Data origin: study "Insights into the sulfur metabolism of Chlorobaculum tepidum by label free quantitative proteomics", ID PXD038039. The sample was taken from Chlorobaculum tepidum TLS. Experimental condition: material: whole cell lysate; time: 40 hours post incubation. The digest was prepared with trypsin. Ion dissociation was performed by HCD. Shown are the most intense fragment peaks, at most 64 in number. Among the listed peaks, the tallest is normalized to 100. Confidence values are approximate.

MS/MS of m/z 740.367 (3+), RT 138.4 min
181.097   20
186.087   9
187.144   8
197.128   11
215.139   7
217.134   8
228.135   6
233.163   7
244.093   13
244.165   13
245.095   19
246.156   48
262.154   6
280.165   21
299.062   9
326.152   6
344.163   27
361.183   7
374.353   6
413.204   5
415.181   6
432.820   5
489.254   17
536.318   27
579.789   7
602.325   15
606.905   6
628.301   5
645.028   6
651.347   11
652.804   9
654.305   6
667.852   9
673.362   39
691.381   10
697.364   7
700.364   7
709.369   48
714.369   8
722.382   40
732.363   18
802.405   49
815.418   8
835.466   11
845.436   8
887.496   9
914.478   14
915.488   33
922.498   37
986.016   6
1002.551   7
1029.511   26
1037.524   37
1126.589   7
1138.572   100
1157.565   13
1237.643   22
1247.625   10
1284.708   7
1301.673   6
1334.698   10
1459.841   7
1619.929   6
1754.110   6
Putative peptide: NAFRPQTVDQM(ox)IEALQDAR
Assignment confidence: 0.99
Alternatives: nothing close
PTMs: oxidation on M11; Monoisotopic mass: 2218.0801 Da; Bonds covered: 13 of 18; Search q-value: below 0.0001; Taxon: Chlorobaculum tepidum; Residues the ladder does not order: N1-A2, F3-R4, P5-Q6, L15-Q16, A18-R19
Fragment ions: y7 at 802.41 | y2 at 246.16 | y6 at 673.36 | y8 at 915.49 | b9 at 1029.51 | y3++ at 181.10 | b4 at 489.25 | y5 at 602.33 | b8 at 914.48 | b10 at 1157.57 | b11++ at 652.80 | b2 at 186.09 | b6 at 714.37 | b7 at 815.42 | y3 at 361.18 | y10-CH4SO at 1126.59